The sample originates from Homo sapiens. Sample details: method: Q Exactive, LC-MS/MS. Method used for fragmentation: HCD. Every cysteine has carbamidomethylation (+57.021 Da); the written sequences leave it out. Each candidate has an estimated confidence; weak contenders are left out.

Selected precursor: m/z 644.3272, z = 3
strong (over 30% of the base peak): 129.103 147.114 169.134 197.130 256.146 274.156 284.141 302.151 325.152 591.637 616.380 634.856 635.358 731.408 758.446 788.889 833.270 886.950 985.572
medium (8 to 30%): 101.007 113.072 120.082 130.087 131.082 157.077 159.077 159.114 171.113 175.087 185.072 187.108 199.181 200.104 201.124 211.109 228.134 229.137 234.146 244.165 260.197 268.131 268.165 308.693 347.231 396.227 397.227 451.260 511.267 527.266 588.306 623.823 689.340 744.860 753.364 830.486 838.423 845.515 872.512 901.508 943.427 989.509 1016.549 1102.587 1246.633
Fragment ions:
y1+ +K 147.114
y2+ +L 260.197
y5+ +AER 616.380
y5++ 308.693
y6+ +D 731.408
y8+ +AV 901.508
y8++ 451.260
y9+ +D 1016.549
y11+ +TE 1246.633
y11++ 623.823
y12++ +M 689.340
y13++ +Q 753.364
y14++ +A 788.889
y15++ +V 838.423
y16++ +P 886.950
y16+++ 591.637
b2+ +GT 159.077
y1-H2O+ 129.103
y1-NH3+ 130.087
y13-NH3++ 744.860
a2+ 131.082
a3+ 228.134
internal PVA 268.165
internal PVAQ 396.227
internal PVAQM 527.266
Peptide call: GTPVAQMTEDAVDAERLK
P(correct): 99%
Close rivals: nothing close
Modified residues: none; Calculated mass: 1929.9466 Da; Intensity explained: 37%; Measured neutral mass: 1929.960 Da; Order not fixed by the main ion series: G1-T2, T8-E9, A11-V12, A14-R16